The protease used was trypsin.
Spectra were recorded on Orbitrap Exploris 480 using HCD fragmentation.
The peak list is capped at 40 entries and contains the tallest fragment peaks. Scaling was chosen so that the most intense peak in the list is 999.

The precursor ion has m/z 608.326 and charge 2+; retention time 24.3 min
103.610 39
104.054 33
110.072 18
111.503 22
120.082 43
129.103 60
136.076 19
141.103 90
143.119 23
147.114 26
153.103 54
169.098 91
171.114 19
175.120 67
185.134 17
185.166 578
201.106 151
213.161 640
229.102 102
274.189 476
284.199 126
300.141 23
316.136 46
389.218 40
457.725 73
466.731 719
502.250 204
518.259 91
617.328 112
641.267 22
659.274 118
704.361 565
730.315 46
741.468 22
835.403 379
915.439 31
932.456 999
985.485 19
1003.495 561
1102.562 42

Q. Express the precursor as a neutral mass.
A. The value is 1214.637 Da, the product of (m/z − 1.00728) and 2.

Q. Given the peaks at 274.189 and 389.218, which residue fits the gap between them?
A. Delta = 115.029; match: aspartate (D) (residue mass 115.027).

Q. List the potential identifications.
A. LVAPMSVEDVR [confident]

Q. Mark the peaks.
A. y1+ (175.120) | y2+ (274.189) | y3+ (389.218) | y4+ (518.259) | y5+ (617.328) | y6+ (704.361) | y7+ (835.403) | y8+ (932.456) | y8++ (466.731) | y9+ (1003.495) | y9++ (502.250) | y10+ (1102.562) | b2+ (213.161) | b3+ (284.199) | y8-H2O++ (457.725) | y9-H2O+ (985.485) | a2+ (185.166) | int(AP-CO) (141.103) | int(VA-CO) (143.119) | int(AP) (169.098) | int(VA) (171.114) | int(PM-CO) (201.106) | int(PM) (229.102) | int(APM) (300.141) | int(PMS) (316.136) | int(PMSVED) (659.274) | immonium M (104.054)

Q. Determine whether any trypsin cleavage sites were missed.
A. No site was missed.

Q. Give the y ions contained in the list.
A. y1, y2, y3, y4, y5, y6, y7, y8, y9 and y10.